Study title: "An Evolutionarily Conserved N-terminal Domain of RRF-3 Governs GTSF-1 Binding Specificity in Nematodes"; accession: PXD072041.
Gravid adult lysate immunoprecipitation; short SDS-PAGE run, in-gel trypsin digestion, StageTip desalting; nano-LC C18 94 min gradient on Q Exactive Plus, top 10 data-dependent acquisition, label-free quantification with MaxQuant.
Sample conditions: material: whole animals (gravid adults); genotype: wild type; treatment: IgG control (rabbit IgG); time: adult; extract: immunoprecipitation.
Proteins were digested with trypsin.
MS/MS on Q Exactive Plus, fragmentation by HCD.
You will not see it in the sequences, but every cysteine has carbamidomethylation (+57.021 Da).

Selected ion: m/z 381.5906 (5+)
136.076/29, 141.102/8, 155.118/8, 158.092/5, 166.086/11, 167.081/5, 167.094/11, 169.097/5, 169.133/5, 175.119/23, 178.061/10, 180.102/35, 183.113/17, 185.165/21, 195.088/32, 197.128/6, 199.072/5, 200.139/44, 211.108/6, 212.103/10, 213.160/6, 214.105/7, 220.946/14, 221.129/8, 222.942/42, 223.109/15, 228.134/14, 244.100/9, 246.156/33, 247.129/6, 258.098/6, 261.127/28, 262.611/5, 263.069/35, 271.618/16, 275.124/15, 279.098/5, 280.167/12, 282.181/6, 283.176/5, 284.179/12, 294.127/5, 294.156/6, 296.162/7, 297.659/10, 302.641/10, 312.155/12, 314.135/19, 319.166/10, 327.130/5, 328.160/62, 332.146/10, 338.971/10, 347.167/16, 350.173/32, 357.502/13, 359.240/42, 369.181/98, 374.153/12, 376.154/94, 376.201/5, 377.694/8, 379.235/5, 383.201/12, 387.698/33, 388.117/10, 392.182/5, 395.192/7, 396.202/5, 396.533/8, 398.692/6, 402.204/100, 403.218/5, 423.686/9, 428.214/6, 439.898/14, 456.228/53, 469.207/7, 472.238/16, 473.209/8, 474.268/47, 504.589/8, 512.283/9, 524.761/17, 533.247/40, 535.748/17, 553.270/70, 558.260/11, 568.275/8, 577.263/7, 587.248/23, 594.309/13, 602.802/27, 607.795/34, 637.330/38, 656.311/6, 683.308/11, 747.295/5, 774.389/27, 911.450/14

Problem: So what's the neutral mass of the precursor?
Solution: The calculation (m/z − 1.00728) × 5 returns 1902.917 Da.

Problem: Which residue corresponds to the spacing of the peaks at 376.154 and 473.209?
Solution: A gap of 97.055 fits proline (P), residue mass 97.053.

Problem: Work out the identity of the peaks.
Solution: 175.119 y1 | 246.156 y2 | 359.240 y3 | 474.268 y4 | 637.330 y5 | 319.166 y5++ | 774.389 y6 | 387.698 y6++ | 911.450 y7 | 456.228 y7++ | 524.761 y8++ | 350.173 y8+++ | 553.270 y9++ | 369.181 y9+++ | 602.802 y10++ | 402.204 y10+++ | 439.898 y11+++ | 261.127 b2 | 376.154 b3 | 473.209 b4 | 587.248 b5 | 158.092 y1-NH3 | 197.128 b2-CH4SO | 312.155 b3-CH4SO | 683.308 b6-NH3 | 167.094 internal-GH-CO | 185.165 internal-IV-CO | 195.088 internal-GH | 200.139 internal-NI-CO | 212.103 internal-PN | 213.160 internal-IV | 228.134 internal-NI | 247.129 internal-HH-CO | 263.069 internal-M[Oxidation]D | 275.124 internal-HH | 279.098 internal-YD | 294.156 internal-VGH | 327.130 internal-DPN | 332.146 internal-GHH | 392.182 internal-YDI | 469.207 internal-GHHH | 136.076 imm. Y

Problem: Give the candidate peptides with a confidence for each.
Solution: IM[Oxidation]DPNIVGHHHYDIAR 99%